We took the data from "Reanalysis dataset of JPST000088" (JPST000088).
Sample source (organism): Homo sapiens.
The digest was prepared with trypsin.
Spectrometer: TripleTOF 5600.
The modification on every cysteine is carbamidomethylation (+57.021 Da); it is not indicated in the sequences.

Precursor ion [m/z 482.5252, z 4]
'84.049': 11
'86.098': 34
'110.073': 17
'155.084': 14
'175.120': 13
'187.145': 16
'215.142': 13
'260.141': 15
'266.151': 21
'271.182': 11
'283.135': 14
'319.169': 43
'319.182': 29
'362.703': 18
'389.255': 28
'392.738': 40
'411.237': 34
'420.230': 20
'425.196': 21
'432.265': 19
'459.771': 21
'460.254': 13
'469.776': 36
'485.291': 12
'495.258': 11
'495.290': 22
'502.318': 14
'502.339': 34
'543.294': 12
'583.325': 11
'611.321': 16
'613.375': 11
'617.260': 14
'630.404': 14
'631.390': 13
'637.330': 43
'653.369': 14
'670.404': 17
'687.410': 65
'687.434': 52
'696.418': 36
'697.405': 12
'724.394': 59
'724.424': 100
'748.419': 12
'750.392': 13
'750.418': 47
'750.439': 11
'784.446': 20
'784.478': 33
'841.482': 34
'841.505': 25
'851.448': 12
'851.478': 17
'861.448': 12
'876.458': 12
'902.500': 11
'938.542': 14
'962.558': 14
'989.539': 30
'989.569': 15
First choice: LQSRPAAPPAPGPGQLTLR (confidence 0.99)
Mods: none
Chemical formula: C85H143N27O24
Calculated monoisotopic mass: 1926.0799 Da
Intensity explained: 47%
Bonds covered: 12 of 18
Protein: Synaptic vesicle membrane protein VAT-1 homolog (VAT1, Q99536)
Species: Homo sapiens
Observed mass: 1926.072 Da
Residues whose order the peaks leave open: L1-R4, P5-A6, P9-A10, T17-L18
Marked peaks: immonium L/I (86.098), y(1) (175.120), LT-CO internal (187.145), LT internal (215.142), APP internal (266.151), y(2)-NH3 (271.182), b(7)++ (362.703), y(3) (389.255), y(7)++ (392.738), b(8)++ (411.237), y(9)++ (469.776), b(4) (485.291), y(4) (502.339), y(5)-NH3 (613.375), y(5) (630.404), b(6) (653.369), y(6) (687.410), a(7) (696.418), b(7) (724.424), y(7) (784.478), y(8) (841.482), y(9) (938.542), b(10) (989.539)